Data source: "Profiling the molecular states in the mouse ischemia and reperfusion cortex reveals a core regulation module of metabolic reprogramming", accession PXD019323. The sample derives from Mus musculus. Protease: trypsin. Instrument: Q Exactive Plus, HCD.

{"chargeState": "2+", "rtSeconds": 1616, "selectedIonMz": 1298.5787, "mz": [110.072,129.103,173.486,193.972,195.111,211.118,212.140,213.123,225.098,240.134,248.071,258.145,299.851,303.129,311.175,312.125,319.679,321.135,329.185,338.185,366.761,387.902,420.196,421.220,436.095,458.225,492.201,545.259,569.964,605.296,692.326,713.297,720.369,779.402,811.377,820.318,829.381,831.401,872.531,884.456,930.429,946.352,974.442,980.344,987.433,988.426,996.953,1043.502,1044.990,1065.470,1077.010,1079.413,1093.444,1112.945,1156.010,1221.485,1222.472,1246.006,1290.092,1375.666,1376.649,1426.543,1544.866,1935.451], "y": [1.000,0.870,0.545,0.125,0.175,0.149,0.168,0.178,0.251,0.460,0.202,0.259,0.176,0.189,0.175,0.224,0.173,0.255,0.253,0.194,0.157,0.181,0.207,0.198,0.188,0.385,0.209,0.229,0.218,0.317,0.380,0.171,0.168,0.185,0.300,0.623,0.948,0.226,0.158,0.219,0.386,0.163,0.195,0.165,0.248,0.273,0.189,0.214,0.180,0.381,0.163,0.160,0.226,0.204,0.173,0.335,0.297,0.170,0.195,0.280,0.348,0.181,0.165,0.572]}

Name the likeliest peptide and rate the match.
KEAESC(cam)DC(cam)LQGFQLTHSLGGGTGSG
ID confidence: 99%

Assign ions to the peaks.
110.072 is imm H, 829.381 is y10, 820.318 is b7, 240.134 is b2-H2O, 930.429 is y11, 458.225 is b4, 692.326 is y9, 1221.485 is b10, 605.296 is y8, 811.377 is y10-H2O, 1375.666 is y15, 258.145 is b2, 321.135 is y4, 329.185 is b3, 225.098 is internal HS, 987.433 is b17-H2O++, 545.259 is b5, 1093.444 is b9, 1043.502 is y12, 492.201 is y7, 248.071 is internal SC(cam), 338.185 is internal HSL, 303.129 is y4-H2O, 436.095 is internal C(cam)DC(cam), 311.175 is b3-H2O, 713.297 is b12++, 980.344 is b8

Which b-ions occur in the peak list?
b2, b3, b4, b5, b7, b8, b9, b10 and b12.